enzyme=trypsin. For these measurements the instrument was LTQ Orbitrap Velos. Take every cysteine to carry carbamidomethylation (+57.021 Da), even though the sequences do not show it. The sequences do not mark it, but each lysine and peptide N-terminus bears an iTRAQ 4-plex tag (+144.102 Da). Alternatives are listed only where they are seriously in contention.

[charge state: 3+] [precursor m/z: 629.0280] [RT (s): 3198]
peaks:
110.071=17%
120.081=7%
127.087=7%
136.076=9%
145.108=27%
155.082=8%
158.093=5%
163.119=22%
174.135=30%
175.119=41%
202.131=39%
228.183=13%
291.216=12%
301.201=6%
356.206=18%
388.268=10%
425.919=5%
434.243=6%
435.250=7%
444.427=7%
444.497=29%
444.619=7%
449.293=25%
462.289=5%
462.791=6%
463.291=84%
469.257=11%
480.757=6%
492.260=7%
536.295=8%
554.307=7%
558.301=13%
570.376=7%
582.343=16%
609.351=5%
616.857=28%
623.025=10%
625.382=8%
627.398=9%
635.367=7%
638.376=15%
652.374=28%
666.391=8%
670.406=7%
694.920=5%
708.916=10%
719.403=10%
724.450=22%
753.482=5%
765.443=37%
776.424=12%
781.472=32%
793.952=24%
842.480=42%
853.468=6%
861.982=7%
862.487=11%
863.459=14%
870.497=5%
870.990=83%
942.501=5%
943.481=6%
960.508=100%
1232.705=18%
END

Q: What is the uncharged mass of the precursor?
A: 1884.062 Da, the result of (m/z minus 1.00728) times 3.

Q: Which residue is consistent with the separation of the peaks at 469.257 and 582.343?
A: With a residue mass of 113.084, leucine or isoleucine (L/I) matches the gap of 113.086.

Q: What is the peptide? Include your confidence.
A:
1) GPGPTVKPSGHLFFR, probability 99%

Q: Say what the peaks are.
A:
- y8, 960.508
- b7++, 463.291
- y14++, 842.480
- y1, 175.119
- b1, 202.131
- y12++, 765.443
- a1, 174.135
- y9++, 616.857
- b11++, 652.374
- tag ion, 145.108
- y13++, 793.952
- int(PGPTVK), 724.450
- y9, 1232.705
- b3, 356.206
- immonium H, 110.071
- y4, 582.343
- y7, 863.459
- y6, 776.424
- y3, 469.257
- prec-H2O+++, 623.025
- b12++, 708.916
- y5, 719.403
- b5-H2O, 536.295
- int(PG), 155.082
- y10++, 666.391
- b6-H2O, 635.367
- int(PSGHL), 492.260
- b4-H2O, 435.250
- int(PTVK), 570.376
- b5, 554.307
- immonium F, 120.081
- int(PG-CO), 127.087
- y8++, 480.757
- y8-NH3, 943.481
- y1-NH3, 158.093
- y8-H2O, 942.501

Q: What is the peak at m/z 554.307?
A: Assignment for m/z 554.307: b5, i.e. the first 5 residues (GPGPT), charge 1+.

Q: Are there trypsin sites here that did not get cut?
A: Count: 0.

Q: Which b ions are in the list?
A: b1, b3, b5, b7, b11 and b12.

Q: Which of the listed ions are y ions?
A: y1, y3, y4, y5, y6, y7, y8, y9, y10, y12, y13 and y14.